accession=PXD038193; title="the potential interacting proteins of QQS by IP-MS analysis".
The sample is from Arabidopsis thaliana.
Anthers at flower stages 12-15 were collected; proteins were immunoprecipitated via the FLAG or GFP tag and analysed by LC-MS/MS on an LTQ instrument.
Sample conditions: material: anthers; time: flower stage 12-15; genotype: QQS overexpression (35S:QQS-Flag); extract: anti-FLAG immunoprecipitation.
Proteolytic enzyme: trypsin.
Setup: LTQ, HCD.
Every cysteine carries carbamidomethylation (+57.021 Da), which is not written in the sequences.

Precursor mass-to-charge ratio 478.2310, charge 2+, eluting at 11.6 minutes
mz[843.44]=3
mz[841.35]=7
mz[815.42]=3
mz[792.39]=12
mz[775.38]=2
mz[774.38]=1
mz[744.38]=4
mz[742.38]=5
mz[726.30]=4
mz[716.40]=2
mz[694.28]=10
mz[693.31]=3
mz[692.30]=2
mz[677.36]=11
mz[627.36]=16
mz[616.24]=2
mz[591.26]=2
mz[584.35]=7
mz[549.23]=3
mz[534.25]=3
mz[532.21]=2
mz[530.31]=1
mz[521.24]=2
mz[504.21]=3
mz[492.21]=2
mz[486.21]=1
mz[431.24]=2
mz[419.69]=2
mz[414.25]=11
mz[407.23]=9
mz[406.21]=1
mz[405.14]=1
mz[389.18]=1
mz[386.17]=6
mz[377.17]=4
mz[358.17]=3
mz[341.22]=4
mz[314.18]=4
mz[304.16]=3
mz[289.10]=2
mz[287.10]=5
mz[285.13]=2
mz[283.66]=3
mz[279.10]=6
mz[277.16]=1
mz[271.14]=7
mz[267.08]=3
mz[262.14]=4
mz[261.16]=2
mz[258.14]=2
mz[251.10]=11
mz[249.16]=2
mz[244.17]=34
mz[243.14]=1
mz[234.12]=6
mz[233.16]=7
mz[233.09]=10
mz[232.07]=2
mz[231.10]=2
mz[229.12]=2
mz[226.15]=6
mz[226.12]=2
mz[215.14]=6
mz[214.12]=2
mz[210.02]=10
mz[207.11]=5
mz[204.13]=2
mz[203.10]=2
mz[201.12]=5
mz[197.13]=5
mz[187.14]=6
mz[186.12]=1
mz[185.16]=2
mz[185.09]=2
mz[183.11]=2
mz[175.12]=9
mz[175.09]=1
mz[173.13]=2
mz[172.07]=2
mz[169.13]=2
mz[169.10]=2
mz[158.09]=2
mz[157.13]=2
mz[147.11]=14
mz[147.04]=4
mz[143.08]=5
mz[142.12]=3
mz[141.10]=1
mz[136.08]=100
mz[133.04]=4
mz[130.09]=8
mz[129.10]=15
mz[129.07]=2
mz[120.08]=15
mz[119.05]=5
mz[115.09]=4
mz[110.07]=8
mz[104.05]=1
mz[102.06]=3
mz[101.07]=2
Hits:
- YDGNVYPK (prob. 0.99)
PTMs: none
Precursor error: +2.9 ppm
Backbone bonds with an ion: 5 of 7
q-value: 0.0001
Order not shown by the fragments: G3-V5
Peak identities: 129.10 -> y1-H2O+, 130.09 -> y1-NH3+, 136.08 -> imm Y, 147.11 -> y1+, 172.07 -> int(GN), 186.12 -> int(NV-CO), 214.12 -> int(NV), 226.15 -> y2-H2O+, 244.17 -> y2+, 251.10 -> a2+, 271.14 -> int(GNV), 279.10 -> b2+, 287.10 -> int(DGN), 386.17 -> int(DGNV), 407.23 -> y3+, 521.24 -> a5+, 532.21 -> b5-NH3+, 549.23 -> b5+, 677.36 -> y6+, 694.28 -> b6-H2O+, 774.38 -> y7-H2O+, 792.39 -> y7+